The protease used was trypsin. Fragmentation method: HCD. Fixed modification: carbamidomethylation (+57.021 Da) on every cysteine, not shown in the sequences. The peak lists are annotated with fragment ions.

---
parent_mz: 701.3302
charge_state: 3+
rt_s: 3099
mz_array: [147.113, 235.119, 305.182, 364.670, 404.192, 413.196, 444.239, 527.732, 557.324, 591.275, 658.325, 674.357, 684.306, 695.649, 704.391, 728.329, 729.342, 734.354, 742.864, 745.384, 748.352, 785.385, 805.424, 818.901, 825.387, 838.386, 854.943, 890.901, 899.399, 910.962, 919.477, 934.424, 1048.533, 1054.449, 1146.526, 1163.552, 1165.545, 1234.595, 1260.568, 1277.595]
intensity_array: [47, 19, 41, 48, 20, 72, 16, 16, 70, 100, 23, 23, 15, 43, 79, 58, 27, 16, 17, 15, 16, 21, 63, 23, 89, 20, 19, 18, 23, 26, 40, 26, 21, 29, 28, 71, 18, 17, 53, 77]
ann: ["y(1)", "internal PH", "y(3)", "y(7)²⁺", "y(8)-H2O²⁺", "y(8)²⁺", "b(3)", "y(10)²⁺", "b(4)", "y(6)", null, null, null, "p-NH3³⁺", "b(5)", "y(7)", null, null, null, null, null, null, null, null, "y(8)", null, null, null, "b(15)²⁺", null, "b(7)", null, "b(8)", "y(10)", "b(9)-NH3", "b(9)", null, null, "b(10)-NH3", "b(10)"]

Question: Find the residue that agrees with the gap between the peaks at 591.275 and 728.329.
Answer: The distance between the peaks is 137.054, which fits the residue mass of histidine (H), 137.059.

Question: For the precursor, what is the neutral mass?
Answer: From (m/z − 1.00728) × 3 we get 2100.969 Da.

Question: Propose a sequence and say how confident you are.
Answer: [+43.0058]-RIMLFTNEDNPHGNDSAK (confidence 0.99)

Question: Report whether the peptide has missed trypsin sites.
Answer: Cleavage was missed after R1, for a total of 1.

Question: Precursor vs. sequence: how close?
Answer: Compared with the calculated m/z (701.3288), the error amounts to +1.9 ppm.